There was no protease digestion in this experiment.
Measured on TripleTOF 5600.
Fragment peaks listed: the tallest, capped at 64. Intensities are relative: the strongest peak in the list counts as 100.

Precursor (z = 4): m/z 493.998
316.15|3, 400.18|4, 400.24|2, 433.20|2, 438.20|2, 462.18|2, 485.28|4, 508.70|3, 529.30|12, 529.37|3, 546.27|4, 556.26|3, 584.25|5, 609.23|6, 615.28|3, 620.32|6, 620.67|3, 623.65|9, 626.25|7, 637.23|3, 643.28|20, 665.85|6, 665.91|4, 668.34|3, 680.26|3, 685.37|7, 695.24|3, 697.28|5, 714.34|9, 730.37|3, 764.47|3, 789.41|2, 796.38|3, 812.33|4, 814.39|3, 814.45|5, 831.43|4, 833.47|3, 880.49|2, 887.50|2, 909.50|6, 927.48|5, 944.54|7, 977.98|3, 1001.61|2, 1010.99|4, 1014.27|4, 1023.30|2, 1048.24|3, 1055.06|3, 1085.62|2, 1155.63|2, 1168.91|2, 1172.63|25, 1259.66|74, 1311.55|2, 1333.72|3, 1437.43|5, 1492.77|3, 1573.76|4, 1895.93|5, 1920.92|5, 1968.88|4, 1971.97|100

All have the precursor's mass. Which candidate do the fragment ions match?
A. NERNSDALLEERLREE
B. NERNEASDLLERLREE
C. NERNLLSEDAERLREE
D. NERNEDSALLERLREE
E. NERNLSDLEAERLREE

It is B, NERNEASDLLERLREE. Matching b and y ions: 6 for A, 11 for B, 6 for C, 9 for D and 6 for E.

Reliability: 99%
Annotation: 433.20 = y(3)+ +REE, 831.43 = y(6)+ +ERL, 529.30 = y(8)++ +LL, 1172.63 = y(9)+ +D, 1259.66 = y(10)+ +S, 665.85 = y(11)++ +A, 730.37 = y(12)++ +E, 1573.76 = y(13)+ +N, 620.32 = y(15)+++ +ER, 643.28 = b(5)+, 714.34 = b(12)++, 685.37 = y(5)-NH3+, 814.39 = y(6)-NH3+, 927.48 = y(7)-NH3+, 626.25 = b(5)-NH3+, 697.28 = b(6)-NH3+, 615.28 = a(5)+